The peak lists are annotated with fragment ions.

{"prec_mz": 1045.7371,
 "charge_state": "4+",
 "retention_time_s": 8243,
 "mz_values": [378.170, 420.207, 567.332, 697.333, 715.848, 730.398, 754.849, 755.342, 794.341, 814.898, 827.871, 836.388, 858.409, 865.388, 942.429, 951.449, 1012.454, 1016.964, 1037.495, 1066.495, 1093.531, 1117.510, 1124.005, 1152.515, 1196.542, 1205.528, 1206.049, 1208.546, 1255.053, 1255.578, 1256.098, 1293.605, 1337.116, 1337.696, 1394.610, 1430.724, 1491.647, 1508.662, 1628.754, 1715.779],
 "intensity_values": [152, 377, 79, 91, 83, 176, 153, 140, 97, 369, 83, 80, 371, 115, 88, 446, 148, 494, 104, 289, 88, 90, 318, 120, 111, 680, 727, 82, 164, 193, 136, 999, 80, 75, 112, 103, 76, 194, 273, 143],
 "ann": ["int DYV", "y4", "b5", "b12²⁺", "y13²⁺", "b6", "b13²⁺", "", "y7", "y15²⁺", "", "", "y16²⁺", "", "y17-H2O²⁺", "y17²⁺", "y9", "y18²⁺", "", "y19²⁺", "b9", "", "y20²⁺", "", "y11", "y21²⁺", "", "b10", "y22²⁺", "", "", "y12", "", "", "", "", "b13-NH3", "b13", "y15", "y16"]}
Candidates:
1. NNKPLYSFEDNADYVYDVMWSPTHPALFAC(cam)VDGMGR | 0.99
Intensity explained: 75%
Precursor neutral mass: 4178.919 Da
Order not fixed by the main ion series: N1-L5, S7-E9, N11-A12, P22-T23, A26-L27, F28-A29, C30-D32, G33-R36

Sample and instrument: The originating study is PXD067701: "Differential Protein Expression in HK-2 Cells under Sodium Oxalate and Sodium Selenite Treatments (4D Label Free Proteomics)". The origin of the sample is Homo sapiens. The sample: strain: HK-2; material: cells. The protease here was trypsin. Mass spectrometer Q Exactive, fragmentation HCD.